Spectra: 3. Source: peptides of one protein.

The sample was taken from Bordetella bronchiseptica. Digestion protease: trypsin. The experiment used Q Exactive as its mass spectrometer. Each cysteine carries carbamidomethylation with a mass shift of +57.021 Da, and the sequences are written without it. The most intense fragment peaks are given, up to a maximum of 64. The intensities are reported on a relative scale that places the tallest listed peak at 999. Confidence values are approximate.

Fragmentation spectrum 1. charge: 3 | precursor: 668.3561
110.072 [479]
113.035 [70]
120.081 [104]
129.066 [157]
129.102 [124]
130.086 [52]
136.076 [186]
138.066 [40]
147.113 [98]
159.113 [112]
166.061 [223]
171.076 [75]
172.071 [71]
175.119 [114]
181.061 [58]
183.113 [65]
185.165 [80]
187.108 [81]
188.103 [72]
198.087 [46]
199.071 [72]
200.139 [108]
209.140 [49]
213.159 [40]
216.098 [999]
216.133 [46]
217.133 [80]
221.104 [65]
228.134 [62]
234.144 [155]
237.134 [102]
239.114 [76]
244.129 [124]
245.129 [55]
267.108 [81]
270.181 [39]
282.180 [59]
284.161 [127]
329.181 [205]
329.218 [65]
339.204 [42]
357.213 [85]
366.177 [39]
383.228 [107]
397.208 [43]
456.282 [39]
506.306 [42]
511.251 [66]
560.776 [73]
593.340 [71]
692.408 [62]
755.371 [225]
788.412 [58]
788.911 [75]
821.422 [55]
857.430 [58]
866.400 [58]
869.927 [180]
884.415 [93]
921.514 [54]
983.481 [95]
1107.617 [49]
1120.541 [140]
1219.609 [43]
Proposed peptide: TNLVSVGLVHVEPFGGYSK
Confidence: 99%
Ions assigned: y1 +K (147.113), y2 +S (234.144), y3 +Y (397.208), y5 +GG (511.251), y7 +PF (755.371), y8 +E (884.415), y9 +V (983.481), y10 +H (1120.541), y10^2 (560.776), y11 +V (1219.609), y15^2 (788.412), b2 +TN (216.098), b3 +L (329.181), y1-H2O (129.102), y1-NH3 (130.086), y2-H2O (216.133), y8-H2O (866.400), b2-H2O (198.087), b2-NH3 (199.071), a2 (188.103), VS-CO internal (159.113), LV-CO internal (185.165), VS internal (187.108), NL-CO internal (200.139), VH-CO internal (209.140), LV internal (213.159), PF-CO internal (217.133), NL internal (228.134), VH internal (237.134), SVG internal (244.129), PF internal (245.129), VGL internal (270.181), SVGL internal (357.213), HVE internal (366.177), imm H (110.072), imm F (120.081), imm Y (136.076), y15^2+i (788.911)

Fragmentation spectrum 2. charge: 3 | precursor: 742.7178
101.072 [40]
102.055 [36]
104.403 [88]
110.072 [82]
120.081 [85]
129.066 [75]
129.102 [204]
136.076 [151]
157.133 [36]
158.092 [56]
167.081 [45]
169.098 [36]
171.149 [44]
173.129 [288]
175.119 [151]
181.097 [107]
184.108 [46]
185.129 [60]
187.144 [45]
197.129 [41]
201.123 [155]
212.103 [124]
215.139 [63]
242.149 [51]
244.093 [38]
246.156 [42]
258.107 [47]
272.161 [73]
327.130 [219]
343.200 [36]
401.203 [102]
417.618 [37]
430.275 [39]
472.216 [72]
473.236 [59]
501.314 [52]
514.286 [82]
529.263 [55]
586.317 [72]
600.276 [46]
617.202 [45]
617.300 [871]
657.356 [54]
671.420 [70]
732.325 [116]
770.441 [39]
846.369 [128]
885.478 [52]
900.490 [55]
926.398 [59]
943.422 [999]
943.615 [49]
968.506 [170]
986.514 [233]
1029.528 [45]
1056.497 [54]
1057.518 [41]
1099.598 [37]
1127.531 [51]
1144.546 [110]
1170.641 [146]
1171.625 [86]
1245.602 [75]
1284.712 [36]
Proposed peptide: SLAELKDGATIAIPNDPSNSGR
Confidence: 99%
Ions assigned: y1 +R (175.119), y6 (617.300), y7 +D (732.325), y8 +N (846.369), y9 +P (943.422), y9^2 (472.216), y10 +I (1056.497), b2 +SL (201.123), b3 +A (272.161), b4 +E (401.203), b5 +L (514.286), b10 (986.514), b11 +I (1099.598), b12 +A (1170.641), y1-NH3 (158.092), y6-NH3 (600.276), y9-NH3 (926.398), b10-H2O (968.506), a2 (173.129), GA-CO internal (101.072), GA internal (129.066), LA-CO internal (157.133), PN-CO internal (184.108), LA internal (185.129), TI-CO internal (187.144), TI-H2O internal (197.129), PN internal (212.103), TI internal (215.139), DGA internal (244.093), PND internal (327.130), GATI internal (343.200), imm E (102.055)

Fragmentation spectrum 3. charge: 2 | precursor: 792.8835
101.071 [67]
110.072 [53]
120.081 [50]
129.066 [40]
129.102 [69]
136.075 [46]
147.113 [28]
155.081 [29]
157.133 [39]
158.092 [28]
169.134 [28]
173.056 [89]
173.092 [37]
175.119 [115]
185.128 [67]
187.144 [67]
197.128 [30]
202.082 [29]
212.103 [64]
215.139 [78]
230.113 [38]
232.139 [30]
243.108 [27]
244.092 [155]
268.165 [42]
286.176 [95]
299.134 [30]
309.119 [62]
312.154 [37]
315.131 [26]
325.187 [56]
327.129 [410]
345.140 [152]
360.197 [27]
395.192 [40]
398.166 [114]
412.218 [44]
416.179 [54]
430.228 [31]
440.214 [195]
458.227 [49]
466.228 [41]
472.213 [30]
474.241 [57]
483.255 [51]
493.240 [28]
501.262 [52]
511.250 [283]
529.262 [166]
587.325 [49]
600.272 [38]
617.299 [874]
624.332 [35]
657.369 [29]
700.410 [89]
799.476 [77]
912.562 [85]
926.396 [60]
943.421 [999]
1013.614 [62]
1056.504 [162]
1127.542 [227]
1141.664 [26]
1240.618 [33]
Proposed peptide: DGATIAIPNDPSNSGR
Confidence: 99%
Ions assigned: y1 +R (175.119), y2 +G (232.139), y6 (617.299), y9 +PND (943.421), y9^2 (472.213), y10 +I (1056.504), y11 +A (1127.542), y12 +I (1240.618), b2 +DG (173.056), b3 +A (244.092), b4 +T (345.140), b5 +I (458.227), b6 +A (529.262), y1-NH3 (158.092), y6-NH3 (600.272), y9-NH3 (926.396), b4-H2O (327.129), b5-H2O (440.214), b6-H2O (511.250), b7-H2O (624.332), a5 (430.228), a6 (501.262), GA-CO internal (101.071), GA internal (129.066), AT-H2O internal (155.081), IA-CO internal (157.133), AT internal (173.092), IA internal (185.128), TI-CO internal (187.144), TI-H2O internal (197.128), SN internal (202.082), PN internal (212.103), TI internal (215.139), GAT internal (230.113), ATI-H2O internal (268.165), ATI internal (286.176), PSN internal (299.134), IPN internal (325.187)

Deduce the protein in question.
Lipoprotein, YaeC family (L490_4343, A0ABR4RLN1).

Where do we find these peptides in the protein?
TNLVSVGLVHVEPFGGYSK (92-110), SLAELKDGATIAIPNDPSNSGR (114-135), DGATIAIPNDPSNSGR (120-135).

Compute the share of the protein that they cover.
Sequence coverage is 16% (41 of 260 residues).